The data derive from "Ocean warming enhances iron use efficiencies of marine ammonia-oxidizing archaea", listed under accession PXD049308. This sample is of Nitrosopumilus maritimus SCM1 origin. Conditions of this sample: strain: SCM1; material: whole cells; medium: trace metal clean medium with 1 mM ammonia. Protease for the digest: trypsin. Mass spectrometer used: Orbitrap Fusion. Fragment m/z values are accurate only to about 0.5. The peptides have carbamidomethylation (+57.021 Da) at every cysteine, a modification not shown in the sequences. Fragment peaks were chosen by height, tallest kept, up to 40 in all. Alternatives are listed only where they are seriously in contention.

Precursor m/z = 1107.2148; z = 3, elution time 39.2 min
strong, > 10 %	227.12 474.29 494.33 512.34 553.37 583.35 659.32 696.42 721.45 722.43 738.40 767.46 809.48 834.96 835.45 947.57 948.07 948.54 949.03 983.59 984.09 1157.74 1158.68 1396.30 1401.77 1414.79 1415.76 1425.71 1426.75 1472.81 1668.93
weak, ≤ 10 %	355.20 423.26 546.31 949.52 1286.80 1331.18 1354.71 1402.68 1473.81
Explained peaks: y5 (553.37), y7 +PA (721.45), y9 +PE (947.57), y9²⁺ (474.29), y11 +PI (1157.74), y12 +E (1286.80), y13 +D (1401.77), y14 +A (1472.81), y16 +PV (1668.93), y16²⁺ (834.96), y18²⁺ +PE (948.07), y19²⁺ +A (983.59), y25²⁺ (1331.18), b5 (546.31), b6 +L (659.32), b12 (1354.71), b13 +A (1425.71), b7-H2O (738.40), y7 iso1 (722.43), y11 iso1 (1158.68), y13 iso1 (1402.68), b13 iso1 (1426.75), y14 iso1 (1473.81)
What it could be:
1) ESAEELPQELDLAPEPVADEPIPEPAPPSPR [90%]
Calculated mass: 3318.6143 Da
Error: +2.5 ppm
Backbone bonds with an ion: 12 of 30
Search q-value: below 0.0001
Source protein: DUF5679 domain-containing protein (Nmar_1591, A9A609)
Location: 134-164